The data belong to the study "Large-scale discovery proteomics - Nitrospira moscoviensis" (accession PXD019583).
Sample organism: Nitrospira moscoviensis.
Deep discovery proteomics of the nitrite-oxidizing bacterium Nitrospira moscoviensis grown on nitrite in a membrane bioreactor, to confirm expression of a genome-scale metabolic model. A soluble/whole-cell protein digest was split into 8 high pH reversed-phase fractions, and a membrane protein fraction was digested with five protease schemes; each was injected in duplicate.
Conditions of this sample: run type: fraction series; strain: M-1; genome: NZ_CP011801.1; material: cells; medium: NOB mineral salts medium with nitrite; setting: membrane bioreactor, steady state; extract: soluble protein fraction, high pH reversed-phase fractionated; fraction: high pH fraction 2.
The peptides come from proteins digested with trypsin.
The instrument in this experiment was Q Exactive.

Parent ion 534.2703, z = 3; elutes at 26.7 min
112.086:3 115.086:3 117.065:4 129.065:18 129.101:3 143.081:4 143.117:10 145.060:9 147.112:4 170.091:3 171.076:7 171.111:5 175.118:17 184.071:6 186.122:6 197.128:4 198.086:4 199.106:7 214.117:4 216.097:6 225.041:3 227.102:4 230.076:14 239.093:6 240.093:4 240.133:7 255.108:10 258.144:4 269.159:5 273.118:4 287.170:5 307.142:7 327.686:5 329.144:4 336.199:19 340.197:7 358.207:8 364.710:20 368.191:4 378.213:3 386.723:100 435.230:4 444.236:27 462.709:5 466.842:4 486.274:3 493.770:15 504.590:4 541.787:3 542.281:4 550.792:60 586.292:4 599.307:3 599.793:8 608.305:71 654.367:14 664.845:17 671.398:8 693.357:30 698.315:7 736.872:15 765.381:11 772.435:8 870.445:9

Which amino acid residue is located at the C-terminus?
R, that is, arginine.

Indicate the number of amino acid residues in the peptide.
Peptide length = 16 residues.

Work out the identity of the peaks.
175.12 (y1) | 336.20 (y6^2+) | 772.44 (y7) | 386.72 (y7^2+) | 444.24 (y8^2+) | 493.77 (y9^2+) | 550.79 (y10^2+) | 608.31 (y11^2+) | 664.85 (y12^2+) | 693.36 (y13^2+) | 736.87 (y14^2+) | 765.38 (y15^2+) | 129.07 (b2) | 216.10 (b3) | 273.12 (b4) | 486.27 (y4-NH3) | 654.37 (y6-NH3) | 327.69 (y6-NH3^2+) | 378.21 (y7-NH3^2+) | 870.45 (y8-NH3) | 435.23 (y8-H2O^2+) | 541.79 (y10-H2O^2+) | 542.28 (y10-NH3^2+) | 599.79 (y11-NH3^2+) | 198.09 (b3-H2O) | 255.11 (b4-H2O) | 368.19 (b5-H2O) | 115.09 (int(AA-CO)) | 117.07 (int(GS-CO)) | 143.08 (int(AA)) | 143.12 (int(GL-CO)) | 145.06 (int(GS)) | 171.11 (int(GL)) | 186.12 (int(NV-CO)) | 199.11 (int(TP)) | 214.12 (int(NV)) | 230.08 (int(DN)) | 240.13 (int(PAA)) | 258.14 (int(SGL)) | 329.14 (int(DNV)) | 112.09 (imm. R-NH3)

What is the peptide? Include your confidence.
AGSGLDNVDTPAATRR, 0.99

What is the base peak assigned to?
Assignment for m/z 386.723: y7^2+, i.e. the last 7 residues (TPAATRR), charge 2+.

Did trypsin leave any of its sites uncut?
1, C-terminal to R15.